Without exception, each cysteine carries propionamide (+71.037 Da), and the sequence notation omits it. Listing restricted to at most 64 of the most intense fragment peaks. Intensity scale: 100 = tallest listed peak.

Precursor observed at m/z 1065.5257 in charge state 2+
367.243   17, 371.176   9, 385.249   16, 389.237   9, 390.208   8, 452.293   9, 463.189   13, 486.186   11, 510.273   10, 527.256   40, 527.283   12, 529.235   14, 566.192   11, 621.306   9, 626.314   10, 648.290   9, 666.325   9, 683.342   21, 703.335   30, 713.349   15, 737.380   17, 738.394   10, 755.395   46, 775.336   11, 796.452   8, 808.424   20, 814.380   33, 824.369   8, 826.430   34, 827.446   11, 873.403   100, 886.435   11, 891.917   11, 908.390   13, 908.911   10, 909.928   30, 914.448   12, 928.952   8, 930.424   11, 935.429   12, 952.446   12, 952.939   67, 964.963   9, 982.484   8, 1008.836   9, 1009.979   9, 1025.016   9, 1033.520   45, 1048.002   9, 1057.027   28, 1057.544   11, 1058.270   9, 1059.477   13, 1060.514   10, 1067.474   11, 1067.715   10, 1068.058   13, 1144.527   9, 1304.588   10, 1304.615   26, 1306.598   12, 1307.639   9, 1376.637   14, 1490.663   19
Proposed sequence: IISAPSADAPM(+15.99)FVMGVNHEK (likely); else IISAPSADAP(+15.99)MFVMGVNHEK (unlikely)
Too few site-determining ions to place the modification firmly.
From protein: Glyceraldehyde-3-phosphate dehydrogenase (GAPDH, P04406)
Residues: 120-139
Organism: Homo sapiens
Observed mass: 2129.037 Da
Marked peaks for the first candidate:
  527.256 y4
  626.314 y5
  683.342 y6
  814.380 y7
  1060.514 y9
  1304.615 y11
  1490.663 y13
  873.403 y16^2
  908.911 y17^2
  952.446 y18^2
  385.249 b4
  755.395 b8
  826.430 b9
  666.325 y6-NH3
  737.380 b8-H2O
  808.424 b9-H2O
  1033.520 precursor-CH4SO^2
  1057.027 precursor-NH3^2

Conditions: The sample was sourced from Homo sapiens. Conditions of this sample: material: cerebral cortex; clinical group: Alzheimer disease; extract: sarkosyl-insoluble fraction. The peptides come from proteins digested with trypsin. Mass spectrometer: timsTOF Pro.